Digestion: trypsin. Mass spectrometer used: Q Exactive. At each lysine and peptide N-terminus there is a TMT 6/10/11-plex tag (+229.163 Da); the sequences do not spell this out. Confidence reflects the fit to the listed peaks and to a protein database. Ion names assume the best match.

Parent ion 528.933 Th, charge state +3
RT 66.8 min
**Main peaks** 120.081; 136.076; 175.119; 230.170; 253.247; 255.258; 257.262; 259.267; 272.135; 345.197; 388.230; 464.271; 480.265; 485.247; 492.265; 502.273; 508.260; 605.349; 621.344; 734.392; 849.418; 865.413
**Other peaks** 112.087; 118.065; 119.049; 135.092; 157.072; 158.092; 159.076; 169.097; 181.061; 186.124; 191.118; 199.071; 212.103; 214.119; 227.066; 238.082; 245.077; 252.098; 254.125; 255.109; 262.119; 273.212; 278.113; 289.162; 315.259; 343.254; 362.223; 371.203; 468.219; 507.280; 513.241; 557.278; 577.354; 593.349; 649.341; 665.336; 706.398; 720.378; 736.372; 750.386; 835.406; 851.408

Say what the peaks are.
mz,ion
175.119,y1 +R
289.162,y2 +N
388.230,y3 +V
502.273,y4 +N
649.341,y5 +F
720.378,y6 +A
835.406,y7 +D
345.197,b1 +D
508.260,b2 +Y
621.344,b3 +L
750.386,b4 +E
865.413,b5 +D
158.092,y1-NH3
272.135,y2-NH3
371.203,y3-NH3
485.247,y4-NH3
480.265,a2
593.349,a3
186.124,int(NV-CO)
214.119,int(NV)
227.066,int(ED-H2O)
245.077,int(ED)
262.119,int(FN)
112.087,imm. R-NH3
120.081,imm. F
136.076,imm. Y
230.170,cleaved tag

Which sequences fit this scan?
DYLEDAFNVNR
Probability correct: 99%

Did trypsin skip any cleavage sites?
The peptide contains none.

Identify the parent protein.
Legumin A (LEGA, P02857, Pisum sativum), residues 218 to 228.

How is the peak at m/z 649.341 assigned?
The peak at m/z 649.341 belongs to y5, i.e. the last 5 residues (FNVNR), charge 1+.